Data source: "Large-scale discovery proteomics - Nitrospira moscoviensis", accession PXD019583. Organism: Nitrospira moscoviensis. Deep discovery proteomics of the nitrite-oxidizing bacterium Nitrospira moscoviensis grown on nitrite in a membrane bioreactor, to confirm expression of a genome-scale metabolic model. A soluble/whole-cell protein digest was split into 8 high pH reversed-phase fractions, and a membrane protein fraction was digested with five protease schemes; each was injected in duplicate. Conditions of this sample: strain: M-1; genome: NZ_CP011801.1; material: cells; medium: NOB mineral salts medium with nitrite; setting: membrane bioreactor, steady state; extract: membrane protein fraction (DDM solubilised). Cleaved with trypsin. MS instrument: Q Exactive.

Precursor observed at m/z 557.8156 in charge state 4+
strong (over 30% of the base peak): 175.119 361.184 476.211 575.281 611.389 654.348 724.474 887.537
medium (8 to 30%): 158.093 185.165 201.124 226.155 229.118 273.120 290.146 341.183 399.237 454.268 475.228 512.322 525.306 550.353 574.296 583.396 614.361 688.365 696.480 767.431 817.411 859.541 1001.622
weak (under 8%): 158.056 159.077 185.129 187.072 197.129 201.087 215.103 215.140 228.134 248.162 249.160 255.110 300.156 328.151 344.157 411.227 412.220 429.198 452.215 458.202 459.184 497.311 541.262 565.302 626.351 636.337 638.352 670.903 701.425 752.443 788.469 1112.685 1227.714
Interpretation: RIEIVLYPKDLAEIVN[Deamidated]ADR
Confidence: 99%
Other contenders: none close
Formula: C100H166N26O31
Explained intensity: 82%
Cleavages seen: 15 of 18
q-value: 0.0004
Protein: OmpA-like domain-containing protein (NITMOv2_2507, A0A0K2GD97)
Location: 495-513
Residues the ladder does not order: R1-E3, P8-K9
Assigned peaks:
y4	476.211
b7	887.537
y3	361.184
y5	575.281
y1	175.119
b6	724.474
int PKDLAE	654.348
b5	611.389
a7	859.541
y6	688.365
b4	512.322
int PKDLA	525.306
y7	817.411
a6	696.480
y2-NH3	273.120
b3	399.237
b10 2+	614.361
int PK	226.155
int PKD	341.183
y1-NH3	158.093
int DL-CO	201.124
int DL	229.118
a5	583.396
y2	290.146
int PKDL	454.268
int DLAE	429.198
int DLA	300.156
y4-H2O	458.202
y3-NH3	344.157
y4-NH3	459.184
int VN[Deamidated]	215.103
int AE	201.087
int N[Deamidated]A	187.072
b10	1227.714
int LA	185.129
b11 2+	670.903
int N[Deamidated]A-CO	159.077
b9	1112.685